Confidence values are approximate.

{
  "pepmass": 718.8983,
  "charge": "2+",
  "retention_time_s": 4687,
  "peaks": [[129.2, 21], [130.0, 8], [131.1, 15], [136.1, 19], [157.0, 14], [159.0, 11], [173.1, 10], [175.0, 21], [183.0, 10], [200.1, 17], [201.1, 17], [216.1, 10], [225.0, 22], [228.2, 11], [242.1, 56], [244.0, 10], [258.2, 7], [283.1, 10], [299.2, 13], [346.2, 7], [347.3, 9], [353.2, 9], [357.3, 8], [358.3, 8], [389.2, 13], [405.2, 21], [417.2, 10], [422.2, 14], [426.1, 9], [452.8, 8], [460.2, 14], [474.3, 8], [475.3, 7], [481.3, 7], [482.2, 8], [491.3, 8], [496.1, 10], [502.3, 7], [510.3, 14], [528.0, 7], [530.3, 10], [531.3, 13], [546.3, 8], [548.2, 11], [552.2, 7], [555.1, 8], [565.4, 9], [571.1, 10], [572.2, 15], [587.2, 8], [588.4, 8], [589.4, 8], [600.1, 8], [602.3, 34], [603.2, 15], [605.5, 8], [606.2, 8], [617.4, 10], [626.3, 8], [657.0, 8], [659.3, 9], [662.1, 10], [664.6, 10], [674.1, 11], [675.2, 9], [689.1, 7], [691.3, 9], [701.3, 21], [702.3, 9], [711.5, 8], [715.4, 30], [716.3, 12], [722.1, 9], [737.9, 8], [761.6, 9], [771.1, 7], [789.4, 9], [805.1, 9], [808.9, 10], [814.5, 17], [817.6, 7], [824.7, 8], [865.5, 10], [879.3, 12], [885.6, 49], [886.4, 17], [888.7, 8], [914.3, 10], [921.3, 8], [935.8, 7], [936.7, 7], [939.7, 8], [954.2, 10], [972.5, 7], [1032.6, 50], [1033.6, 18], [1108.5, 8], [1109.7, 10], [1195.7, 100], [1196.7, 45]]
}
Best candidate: IQYFAVIAAIGDR
Confidence in the match: confident, 99%
Lower-ranked matches: none
Modified residues: none
Mass error: -0.2 ppm
Backbone bonds with an ion: 10 of 12
Species: Homo sapiens
Fragment annotation:
136.1 → immonium Y
175.0 → y1
225.0 → b2-NH3
242.1 → b2
347.3 → y3
405.2 → b3
460.2 → y4
531.3 → y5
552.2 → b4
602.3 → y6
603.2 → y6 isotope
606.2 → b5-NH3
715.4 → y7
716.3 → y7 isotope
814.5 → y8
885.6 → y9
886.4 → y9 isotope
1032.6 → y10
1033.6 → y10 isotope
1195.7 → y11
1196.7 → y11 isotope

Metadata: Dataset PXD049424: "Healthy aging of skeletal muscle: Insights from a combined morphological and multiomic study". The biological material was derived from Homo sapiens. Conditions of this sample: material: skeletal muscle biopsy; clinical group: healthy (no neuromuscular disorder); extract: whole tissue protein lysate, tryptic digest. Proteins were subjected to digestion with trypsin. Mass spectrometer: Orbitrap Fusion Lumos. Fragmentation method: HCD. Low-resolution MS/MS; allow 0.5 m/z on fragment masses.